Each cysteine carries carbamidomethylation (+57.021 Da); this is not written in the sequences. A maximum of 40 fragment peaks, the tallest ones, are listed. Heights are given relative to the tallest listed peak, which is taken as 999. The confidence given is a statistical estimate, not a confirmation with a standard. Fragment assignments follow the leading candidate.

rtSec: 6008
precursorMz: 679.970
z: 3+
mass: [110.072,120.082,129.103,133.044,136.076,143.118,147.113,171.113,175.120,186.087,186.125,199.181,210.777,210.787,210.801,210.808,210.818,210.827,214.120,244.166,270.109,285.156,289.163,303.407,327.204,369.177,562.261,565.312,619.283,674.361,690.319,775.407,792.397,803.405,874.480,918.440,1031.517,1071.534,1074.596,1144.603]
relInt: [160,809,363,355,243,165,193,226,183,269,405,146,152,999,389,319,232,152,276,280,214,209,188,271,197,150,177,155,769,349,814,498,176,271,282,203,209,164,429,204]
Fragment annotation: 147.113 y1+, 244.166 y2+, 792.397 y7+, 171.113 b2+, 129.103 y1-H2O+, 143.118 a2+, 110.072 imm(H), 120.082 imm(F), 133.044 imm(C(cam))
Call: LGCSFDWNHELSTCSPK, fairly confident, 90%
Modified residues: only the fixed ones
Elemental formula: C87H128N24O29S2
Monoisotopic mass: 2036.8720 Da
Intensity explained: 22%
Bond coverage: 4 of 16
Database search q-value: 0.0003
Protein match: leucine--tRNA ligase (LeuRS-m, Q9VZ82)
Taxon: Drosophila melanogaster
Measured neutral mass: 2036.888 Da
Order taken from the database: L1-G2, C3-E10, L11-S15
Apparently also in the isolation window: NAVSLVTGGASGLGR, 2+, precursor 679.88. Ions: 175.120 y1+, 186.087 b2+, 285.156 b3+, 674.361 y8+, 775.407 y9+, 874.480 y10+, 1074.596 y12+

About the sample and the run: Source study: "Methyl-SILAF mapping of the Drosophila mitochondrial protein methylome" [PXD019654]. The specimen is from Drosophila melanogaster. The peptides result from digestion with trypsin. How were the ions fragmented? By HCD.